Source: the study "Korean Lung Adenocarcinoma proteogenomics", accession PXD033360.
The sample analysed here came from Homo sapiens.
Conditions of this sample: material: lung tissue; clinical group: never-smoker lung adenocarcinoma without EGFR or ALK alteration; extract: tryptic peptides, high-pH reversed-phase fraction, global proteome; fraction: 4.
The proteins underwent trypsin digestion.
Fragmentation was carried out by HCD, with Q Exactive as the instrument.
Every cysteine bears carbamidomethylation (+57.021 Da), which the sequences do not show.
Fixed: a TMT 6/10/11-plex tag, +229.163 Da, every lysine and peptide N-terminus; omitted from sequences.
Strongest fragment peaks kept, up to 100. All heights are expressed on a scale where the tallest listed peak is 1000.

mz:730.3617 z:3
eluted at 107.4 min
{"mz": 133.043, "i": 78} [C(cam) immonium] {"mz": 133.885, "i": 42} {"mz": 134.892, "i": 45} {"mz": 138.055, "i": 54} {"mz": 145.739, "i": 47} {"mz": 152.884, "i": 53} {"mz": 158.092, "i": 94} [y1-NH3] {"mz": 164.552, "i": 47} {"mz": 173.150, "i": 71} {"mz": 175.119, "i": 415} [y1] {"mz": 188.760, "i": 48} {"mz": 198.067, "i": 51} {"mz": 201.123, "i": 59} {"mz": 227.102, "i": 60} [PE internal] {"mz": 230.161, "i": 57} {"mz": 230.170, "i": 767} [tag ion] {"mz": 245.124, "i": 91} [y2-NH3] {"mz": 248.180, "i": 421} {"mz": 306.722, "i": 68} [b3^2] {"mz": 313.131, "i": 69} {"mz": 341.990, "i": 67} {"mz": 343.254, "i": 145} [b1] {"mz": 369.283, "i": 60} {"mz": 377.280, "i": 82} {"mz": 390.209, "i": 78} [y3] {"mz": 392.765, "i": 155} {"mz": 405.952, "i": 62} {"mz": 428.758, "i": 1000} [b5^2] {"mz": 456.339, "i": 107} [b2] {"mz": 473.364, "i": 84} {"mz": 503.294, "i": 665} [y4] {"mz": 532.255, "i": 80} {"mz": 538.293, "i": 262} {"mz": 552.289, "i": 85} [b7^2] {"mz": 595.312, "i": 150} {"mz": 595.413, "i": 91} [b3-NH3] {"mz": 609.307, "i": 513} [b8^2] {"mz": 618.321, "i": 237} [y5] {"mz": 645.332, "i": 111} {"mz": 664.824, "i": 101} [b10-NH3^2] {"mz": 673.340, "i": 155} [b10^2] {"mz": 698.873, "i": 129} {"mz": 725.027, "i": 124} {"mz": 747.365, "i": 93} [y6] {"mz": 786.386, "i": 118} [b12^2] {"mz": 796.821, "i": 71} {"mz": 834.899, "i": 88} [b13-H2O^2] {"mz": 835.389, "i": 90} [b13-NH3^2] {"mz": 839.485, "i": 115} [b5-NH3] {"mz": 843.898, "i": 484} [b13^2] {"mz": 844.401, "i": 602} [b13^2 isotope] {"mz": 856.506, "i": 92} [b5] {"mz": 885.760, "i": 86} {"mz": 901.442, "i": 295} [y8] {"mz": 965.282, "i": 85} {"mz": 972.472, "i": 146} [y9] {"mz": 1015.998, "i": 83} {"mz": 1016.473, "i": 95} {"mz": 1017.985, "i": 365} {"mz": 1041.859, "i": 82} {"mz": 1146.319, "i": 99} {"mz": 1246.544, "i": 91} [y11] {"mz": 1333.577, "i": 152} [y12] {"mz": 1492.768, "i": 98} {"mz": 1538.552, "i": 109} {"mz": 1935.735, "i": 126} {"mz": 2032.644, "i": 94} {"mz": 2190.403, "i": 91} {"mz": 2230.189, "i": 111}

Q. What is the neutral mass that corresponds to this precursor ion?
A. The value is 2188.063 Da, the product of (m/z − 1.00728) and 3.

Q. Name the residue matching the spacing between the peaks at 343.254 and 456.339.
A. It works out to 113.085, which fits leucine or isoleucine (L/I) (residue mass 113.084).

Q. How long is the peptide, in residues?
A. It contains 17 residues.

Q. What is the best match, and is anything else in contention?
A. LLREDSCNAGPEDIQSR, fairly confident, 90%

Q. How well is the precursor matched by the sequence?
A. By calculation the m/z is 730.3655, which means an error of -5.1 ppm.

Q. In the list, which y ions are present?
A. y1, y3, y4, y5, y6, y8, y9, y11 and y12.

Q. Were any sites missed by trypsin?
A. 1 missed, following R3.

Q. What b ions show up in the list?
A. b1, b2, b3, b5, b7, b8, b10, b12 and b13.